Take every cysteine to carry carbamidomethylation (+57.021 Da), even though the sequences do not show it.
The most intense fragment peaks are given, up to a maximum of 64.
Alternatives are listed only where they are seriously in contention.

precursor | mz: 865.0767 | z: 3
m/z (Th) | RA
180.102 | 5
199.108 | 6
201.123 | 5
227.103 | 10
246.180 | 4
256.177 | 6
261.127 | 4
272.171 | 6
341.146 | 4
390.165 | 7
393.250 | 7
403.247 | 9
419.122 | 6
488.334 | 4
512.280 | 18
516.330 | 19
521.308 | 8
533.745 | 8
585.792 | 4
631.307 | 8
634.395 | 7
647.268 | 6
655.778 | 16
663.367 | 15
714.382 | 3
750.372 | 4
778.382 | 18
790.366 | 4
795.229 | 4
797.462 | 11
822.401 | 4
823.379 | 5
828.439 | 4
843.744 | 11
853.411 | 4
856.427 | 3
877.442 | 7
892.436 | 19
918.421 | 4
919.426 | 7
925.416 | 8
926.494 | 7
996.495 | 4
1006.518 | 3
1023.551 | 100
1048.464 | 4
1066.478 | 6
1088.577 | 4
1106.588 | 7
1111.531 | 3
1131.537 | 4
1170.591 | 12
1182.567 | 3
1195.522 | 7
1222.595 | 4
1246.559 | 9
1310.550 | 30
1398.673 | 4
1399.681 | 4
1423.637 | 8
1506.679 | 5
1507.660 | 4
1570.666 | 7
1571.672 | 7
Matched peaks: 246.180 y2 +VK | 393.250 y3 +F | 521.308 y4 +Q | 634.395 y5 +L | 797.462 y6 +Y | 926.494 y7 +E | 1023.551 y8 +P | 512.280 y8++ | 1170.591 y9 +M(ox) | 585.792 y9++ | 256.177 b2 +RV | 403.247 b3 +F | 516.330 b4 +I | 663.367 b5 +M(ox) | 778.382 b6 +D | 892.436 b7 +N | 1195.522 b9 +CE(me) | 1310.550 b10 +D | 655.778 b10++ | 1423.637 b11 +L | 1570.666 b12 +M(ox) | 1006.518 y8-NH3 | 1106.588 y9-CH4SO | 828.439 b7-CH4SO | 1246.559 b10-CH4SO | 647.268 b10-NH3++ | 1506.679 b12-CH4SO | 488.334 a4 | 843.744 prec-CH4SO+++ | 199.108 PE-CO internal | 227.103 PE internal | 261.127 IM(ox) internal | 390.165 PEY internal | 419.122 CE(me)D internal | 631.307 PEYLQ internal | 1571.672 b12 isotope
Peptide: RVFIM(ox)DNCE(me)DLM(ox)PEYLQFVK - moderate; alternatively RVFIM(ox)D(me)NCEDLM(ox)PEYLQFVK - very low
These differ only in where the modification sits.
From protein: Heat shock protein 90 (HSP2, D7FJU9)
Residues: 350-369
Species: Ectocarpus siliculosus
Measured neutral mass: 2592.208 Da

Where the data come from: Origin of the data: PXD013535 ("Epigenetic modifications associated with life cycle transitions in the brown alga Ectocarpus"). The sample analysed here came from Ectocarpus siliculosus. Enzyme: trypsin. Data were collected with HCD fragmentation on Q Exactive HF-X.